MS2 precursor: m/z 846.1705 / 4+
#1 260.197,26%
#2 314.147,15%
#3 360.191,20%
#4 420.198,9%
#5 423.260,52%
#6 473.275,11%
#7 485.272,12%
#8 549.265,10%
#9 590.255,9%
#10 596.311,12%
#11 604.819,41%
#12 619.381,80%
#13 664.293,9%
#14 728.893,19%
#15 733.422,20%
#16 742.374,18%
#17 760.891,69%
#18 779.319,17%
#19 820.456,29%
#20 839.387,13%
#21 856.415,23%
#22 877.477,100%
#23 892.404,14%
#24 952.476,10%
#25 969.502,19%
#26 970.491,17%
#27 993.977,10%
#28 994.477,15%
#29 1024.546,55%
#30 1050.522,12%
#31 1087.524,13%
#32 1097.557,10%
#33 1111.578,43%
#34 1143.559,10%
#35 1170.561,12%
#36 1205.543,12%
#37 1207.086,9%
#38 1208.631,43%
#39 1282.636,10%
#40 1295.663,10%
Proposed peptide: INKEQENIGAGQLN[+0.9840]DKGEFSPSFGSNPVYLK (90%)
Theoretical neutral mass: 3380.6525 Da
Error: +0.1 ppm
Matched intensity: 80%
Bond coverage: 17 of 30
Protein match: GlcNAc-binding protein A (gbpA, B6EQB6)
Taxon: Aliivibrio salmonicida
Neutral mass: 3380.653 Da
Order not shown by the fragments: I1-E4, Q5-E6, G9-A10, G11-Q12, N14-F19, P27-V28, L30-K31
Identified fragments:
- 260.197: y2
- 423.260: y3
- 619.381: y5
- 733.422: y6
- 820.456: y7
- 877.477: y8
- 1024.546: y9
- 1111.578: y10
- 1208.631: y11
- 604.819: y11^2
- 1295.663: y12
- 993.977: y18^2
- 1050.522: y19^2
- 1207.086: y23^2
- 485.272: b4
- 742.374: b6
- 856.415: b7
- 969.502: b8
- 1097.557: b10
- 1282.636: b12
- 1087.524: b20^2
- 839.387: b7-NH3
- 420.198: b7-NH3^2
- 952.476: b8-NH3
- 1170.561: b22-H2O^2
- 314.147: internal-GAGQ
- 360.191: internal-PVY
- 473.275: internal-PVYL
- 590.255: internal-PSFGSN
- 994.477: y18^2 iso1

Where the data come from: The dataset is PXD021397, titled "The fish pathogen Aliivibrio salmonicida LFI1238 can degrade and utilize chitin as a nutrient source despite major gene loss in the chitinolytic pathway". Material from Aliivibrio salmonicida LFI1238 was analysed. Sample details: strain: LFI1238; medium: minimal medium with 1% beta-chitin as sole carbon source; time: mid-exponential phase. The digesting enzyme was trypsin. Instrument: Q Exactive, HCD.